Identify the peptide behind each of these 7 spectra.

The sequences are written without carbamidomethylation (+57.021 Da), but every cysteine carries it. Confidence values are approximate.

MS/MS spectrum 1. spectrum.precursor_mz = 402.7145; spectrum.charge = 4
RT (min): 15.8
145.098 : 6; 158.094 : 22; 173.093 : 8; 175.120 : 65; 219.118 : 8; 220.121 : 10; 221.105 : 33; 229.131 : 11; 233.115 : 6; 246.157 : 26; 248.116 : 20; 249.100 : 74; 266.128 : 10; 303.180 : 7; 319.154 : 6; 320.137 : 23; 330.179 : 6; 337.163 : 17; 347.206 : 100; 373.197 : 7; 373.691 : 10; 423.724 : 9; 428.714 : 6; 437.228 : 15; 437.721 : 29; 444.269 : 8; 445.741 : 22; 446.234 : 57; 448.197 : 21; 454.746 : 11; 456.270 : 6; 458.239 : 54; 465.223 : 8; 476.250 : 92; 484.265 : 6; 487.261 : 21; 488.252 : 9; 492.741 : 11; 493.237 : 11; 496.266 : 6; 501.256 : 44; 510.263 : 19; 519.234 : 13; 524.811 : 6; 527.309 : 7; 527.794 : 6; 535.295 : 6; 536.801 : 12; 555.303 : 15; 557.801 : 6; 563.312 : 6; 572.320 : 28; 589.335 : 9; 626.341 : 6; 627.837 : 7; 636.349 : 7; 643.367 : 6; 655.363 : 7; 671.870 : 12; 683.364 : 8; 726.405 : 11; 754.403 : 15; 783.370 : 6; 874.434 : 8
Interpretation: QHAQAARQQLETAR
Conf.: 0.99
Ions assigned:
ion	m/z
internal-TA-28	145.098
y1-17	158.094
internal-TA	173.093
y1	175.120
y2-17	229.131
b4^2	233.115
y2	246.157
b2-18	248.116
b2-17	249.100
b2	266.128
b3-18	319.154
b3-17	320.137
y3-17	330.179
b3	337.163
y3	347.206
b7-18^2	373.197
b7-17^2	373.691
b8-18^2	437.228
b8-17^2	437.721
b8^2	446.234
b4-17	448.197
y4-18	458.239
b4	465.223
y4	476.250
internal-ARQQ	484.265
b9-18^2	501.256
b9^2	510.263
b5-17	519.234
y9-18^2	527.794
y9^2	536.801
b10-18^2	557.801
y10-18^2	563.312
y10^2	572.320
y5	589.335
y11-17^2	627.837
y11^2	636.349
y12^2	671.870
b8-17	874.434

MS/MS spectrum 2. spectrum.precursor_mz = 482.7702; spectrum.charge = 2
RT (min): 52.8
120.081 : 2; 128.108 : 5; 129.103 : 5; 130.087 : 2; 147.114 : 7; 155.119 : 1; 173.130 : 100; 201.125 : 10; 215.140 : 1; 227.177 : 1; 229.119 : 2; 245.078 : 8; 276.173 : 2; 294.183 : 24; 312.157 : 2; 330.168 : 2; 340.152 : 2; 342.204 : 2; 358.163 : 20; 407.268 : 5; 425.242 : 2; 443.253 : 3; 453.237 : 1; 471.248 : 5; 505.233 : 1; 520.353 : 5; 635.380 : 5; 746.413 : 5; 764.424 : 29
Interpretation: SIEDLIFK
Conf.: 0.99
Ions assigned:
ion	m/z
Imm-F	120.081
y1-18	129.103
y1-17	130.087
y1	147.114
a2	173.130
b2	201.125
internal-LI	227.177
internal-DL	229.119
internal-ED	245.078
y2-18	276.173
y2	294.183
b3-18	312.157
b3	330.168
internal-IED-18	340.152
internal-DLI	342.204
internal-IED	358.163
y3	407.268
internal-IEDL	471.248
y4	520.353
y5	635.380
y6-18	746.413
y6	764.424

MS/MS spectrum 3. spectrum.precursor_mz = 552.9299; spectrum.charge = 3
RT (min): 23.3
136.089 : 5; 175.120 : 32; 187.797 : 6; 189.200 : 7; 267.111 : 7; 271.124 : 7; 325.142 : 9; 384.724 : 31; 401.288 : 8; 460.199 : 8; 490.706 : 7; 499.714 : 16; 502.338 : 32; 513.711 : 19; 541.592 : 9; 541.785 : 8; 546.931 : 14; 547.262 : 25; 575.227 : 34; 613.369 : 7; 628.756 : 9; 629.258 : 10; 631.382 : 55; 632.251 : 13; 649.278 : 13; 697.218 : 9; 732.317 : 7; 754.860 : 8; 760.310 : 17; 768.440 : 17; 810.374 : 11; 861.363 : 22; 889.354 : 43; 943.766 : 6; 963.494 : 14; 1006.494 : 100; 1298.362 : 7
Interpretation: MRGDDGQEHETLIR
Conf.: 0.99
Ions assigned:
ion	m/z
y1	175.120
internal-EH	267.111
b2-17	271.124
y6^2	384.724
y3	401.288
b4	460.199
y4	502.338
b9^2	513.711
y9^2	541.785
prec-18^3	546.931
prec-17^3	547.262
b5	575.227
y5-18	613.369
b11^2	628.756
b11^2 M+1	629.258
y5	631.382
b6	632.251
a7	732.317
y13-17^2	754.860
b7	760.310
y6	768.440
a8	861.363
b8	889.354

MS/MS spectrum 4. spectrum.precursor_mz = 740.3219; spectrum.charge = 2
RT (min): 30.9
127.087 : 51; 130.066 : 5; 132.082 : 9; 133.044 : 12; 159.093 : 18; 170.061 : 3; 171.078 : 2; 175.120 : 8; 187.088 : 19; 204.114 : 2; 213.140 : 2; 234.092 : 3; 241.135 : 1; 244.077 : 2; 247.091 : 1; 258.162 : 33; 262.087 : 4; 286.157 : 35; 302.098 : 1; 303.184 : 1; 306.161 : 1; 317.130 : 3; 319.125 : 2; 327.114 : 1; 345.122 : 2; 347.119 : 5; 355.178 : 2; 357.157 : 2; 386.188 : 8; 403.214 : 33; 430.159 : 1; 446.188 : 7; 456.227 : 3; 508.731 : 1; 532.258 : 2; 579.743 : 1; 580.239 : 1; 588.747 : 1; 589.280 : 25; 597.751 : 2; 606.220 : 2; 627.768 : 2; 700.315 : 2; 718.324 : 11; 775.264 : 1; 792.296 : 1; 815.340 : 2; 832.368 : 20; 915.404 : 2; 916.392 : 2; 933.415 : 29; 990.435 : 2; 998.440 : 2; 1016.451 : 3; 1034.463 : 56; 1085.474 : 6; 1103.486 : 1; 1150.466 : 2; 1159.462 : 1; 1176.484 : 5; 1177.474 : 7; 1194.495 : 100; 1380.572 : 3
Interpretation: VWCTTNEGEPMR
Conf.: 0.99
Ions assigned:
ion	m/z
Imm-C(cam)	133.044
Imm-W	159.093
y1	175.120
internal-CT-28	234.092
internal-CT-18	244.077
a2	258.162
internal-CT	262.087
b2	286.157
y2	306.161
internal-WC-28	319.125
internal-WC	347.119
y3-17	386.188
y3	403.214
internal-NEGE	430.159
b3	446.188
y9-18^2	508.731
y4	532.258
y10-18^2	588.747
y5	589.280
y10^2	597.751
y6-18	700.315
y6	718.324
y7-17	815.340
y7	832.368
y8-18	915.404
y8-17	916.392
y8	933.415
y9-18	1016.451
y9	1034.463
y10-18	1176.484
y10-17	1177.474
y10	1194.495
y11	1380.572

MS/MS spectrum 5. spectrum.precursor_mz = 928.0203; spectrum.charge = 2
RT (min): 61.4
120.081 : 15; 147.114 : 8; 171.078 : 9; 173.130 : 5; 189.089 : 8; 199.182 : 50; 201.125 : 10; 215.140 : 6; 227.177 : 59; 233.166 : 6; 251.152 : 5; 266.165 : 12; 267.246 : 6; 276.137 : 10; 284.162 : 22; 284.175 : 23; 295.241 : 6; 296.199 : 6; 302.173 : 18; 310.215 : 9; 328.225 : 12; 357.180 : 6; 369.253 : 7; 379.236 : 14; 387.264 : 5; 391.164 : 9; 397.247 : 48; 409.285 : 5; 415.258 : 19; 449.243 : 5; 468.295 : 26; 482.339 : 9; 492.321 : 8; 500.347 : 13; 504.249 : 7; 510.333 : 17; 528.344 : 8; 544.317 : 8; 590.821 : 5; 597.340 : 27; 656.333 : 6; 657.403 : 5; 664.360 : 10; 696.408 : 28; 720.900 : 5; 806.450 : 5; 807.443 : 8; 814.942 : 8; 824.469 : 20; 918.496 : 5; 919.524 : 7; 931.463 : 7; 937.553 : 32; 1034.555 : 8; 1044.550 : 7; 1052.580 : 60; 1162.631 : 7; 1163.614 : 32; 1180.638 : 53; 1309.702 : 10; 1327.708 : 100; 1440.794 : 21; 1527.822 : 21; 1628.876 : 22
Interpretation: LLTSLFQDLQVEALHK
Conf.: 0.99
Ions assigned:
ion	m/z
Imm-F	120.081
y1	147.114
internal-TS-18	171.078
internal-SL-28	173.130
internal-TS	189.089
a2	199.182
internal-SL	201.125
internal-LT	215.140
b2	227.177
internal-LH	251.152
y2-18	266.165
internal-FQ	276.137
internal-LTS-18	284.162
y2	284.175
internal-LTS	302.173
b3-18	310.215
b3	328.225
internal-QDL	357.180
a4	387.264
internal-FQD	391.164
b4-18	397.247
b4	415.258
internal-TSLF	449.243
y4	468.295
a5	500.347
internal-LFQD	504.249
b5-18	510.333
b5	528.344
y10^2	590.821
y5	597.340
b6-18	657.403
y11^2	664.360
y6	696.408
y12^2	720.900
y7-18	806.450
y7-17	807.443
y14^2	814.942
y7	824.469
b8	918.496
y8	937.553
y9	1052.580
y10-18	1162.631
y10-17	1163.614
y10	1180.638
y11-18	1309.702
y11	1327.708
y12	1440.794
y13	1527.822
y14	1628.876

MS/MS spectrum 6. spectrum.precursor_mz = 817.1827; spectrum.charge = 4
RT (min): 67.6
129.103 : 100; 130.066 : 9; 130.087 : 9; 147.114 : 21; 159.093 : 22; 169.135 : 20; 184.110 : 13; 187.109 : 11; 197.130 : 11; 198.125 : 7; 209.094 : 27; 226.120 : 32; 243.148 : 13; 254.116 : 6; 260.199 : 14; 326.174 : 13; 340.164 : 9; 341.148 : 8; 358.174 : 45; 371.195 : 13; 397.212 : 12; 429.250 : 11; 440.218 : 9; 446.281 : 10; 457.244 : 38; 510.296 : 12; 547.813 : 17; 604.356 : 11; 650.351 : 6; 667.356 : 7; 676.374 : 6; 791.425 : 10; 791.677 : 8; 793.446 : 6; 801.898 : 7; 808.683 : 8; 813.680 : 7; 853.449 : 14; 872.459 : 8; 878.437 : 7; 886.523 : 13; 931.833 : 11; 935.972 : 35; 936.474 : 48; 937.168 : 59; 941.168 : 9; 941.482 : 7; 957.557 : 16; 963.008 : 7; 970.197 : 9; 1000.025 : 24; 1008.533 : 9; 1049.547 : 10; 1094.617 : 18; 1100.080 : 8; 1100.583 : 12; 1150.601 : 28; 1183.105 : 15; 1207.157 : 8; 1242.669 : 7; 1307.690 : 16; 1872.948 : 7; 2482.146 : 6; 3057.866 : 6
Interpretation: NKDVPVEALTTVKPYCNEIHAQAQLWLK
Conf.: 0.99
Ions assigned:
ion	m/z
y1-18	129.103
y1-17	130.087
y1	147.114
Imm-W	159.093
internal-VP-28	169.135
internal-VP	197.130
b2-17	226.120
b2	243.148
y2	260.199
internal-PVE	326.174
b3-18	340.164
b3-17	341.148
b3	358.174
internal-PVEA	397.212
y3-17	429.250
b4-17	440.218
y3	446.281
b4	457.244
internal-PVEAL	510.296
y9^2	547.813
y10^2	604.356
b8	853.449
y14-18^2	878.437
y7	886.523
y15^2	935.972
y15^2 M+1	936.474
y24^3	937.168
y8	957.557
y25^3	970.197
y16^2	1000.025
y26^3	1008.533
y17^2	1049.547
y9	1094.617
y18^2	1100.080
y18^2 M+1	1100.583
y19^2	1150.601
y20^2	1207.157
y21^2	1242.669

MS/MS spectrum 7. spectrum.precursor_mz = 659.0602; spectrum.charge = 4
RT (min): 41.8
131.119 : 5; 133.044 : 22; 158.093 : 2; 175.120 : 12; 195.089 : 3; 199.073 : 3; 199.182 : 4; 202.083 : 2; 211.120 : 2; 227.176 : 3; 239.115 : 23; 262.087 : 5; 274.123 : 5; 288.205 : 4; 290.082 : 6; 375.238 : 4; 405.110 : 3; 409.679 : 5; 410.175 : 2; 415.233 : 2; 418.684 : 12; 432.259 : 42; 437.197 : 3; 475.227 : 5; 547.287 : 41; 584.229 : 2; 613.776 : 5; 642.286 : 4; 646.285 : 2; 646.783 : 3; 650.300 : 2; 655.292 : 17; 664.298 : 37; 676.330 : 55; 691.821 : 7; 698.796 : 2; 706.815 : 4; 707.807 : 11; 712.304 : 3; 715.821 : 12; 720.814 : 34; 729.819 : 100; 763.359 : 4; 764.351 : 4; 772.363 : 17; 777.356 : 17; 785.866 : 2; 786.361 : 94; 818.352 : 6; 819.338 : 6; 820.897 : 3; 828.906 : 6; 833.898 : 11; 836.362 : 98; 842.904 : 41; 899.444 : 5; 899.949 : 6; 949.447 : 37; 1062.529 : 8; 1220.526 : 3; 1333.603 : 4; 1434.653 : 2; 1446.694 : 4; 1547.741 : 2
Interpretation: HTACNEQQRTTMILLCEDGSLR
Conf.: 0.99
Ions assigned:
ion	m/z
Imm-C(cam)	133.044
y1-17	158.093
y1	175.120
internal-IL-28	199.182
a2	211.120
internal-IL	227.176
b2	239.115
internal-CE-28	262.087
internal-LC	274.123
y2	288.205
internal-CE	290.082
y3	375.238
internal-CED	405.110
y7-18^2	409.679
y7-17^2	410.175
y4-17	415.233
y7^2	418.684
y4	432.259
y8^2	475.227
y5	547.287
b5	584.229
b10^2	613.776
b11-18^2	655.292
b11^2	664.298
y6	676.330
b12-18^2	720.814
b12^2	729.819
b13-18^2	777.356
b13^2	786.361
y7-18	818.352
y7-17	819.338
b14-18^2	833.898
y7	836.362
b14^2	842.904
b15^2	899.444
b15^2 M+1	899.949
y8	949.447
y9	1062.529

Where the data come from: Proteins were cut into peptides with trypsin. Run on Orbitrap Exploris 480, fragmented with HCD.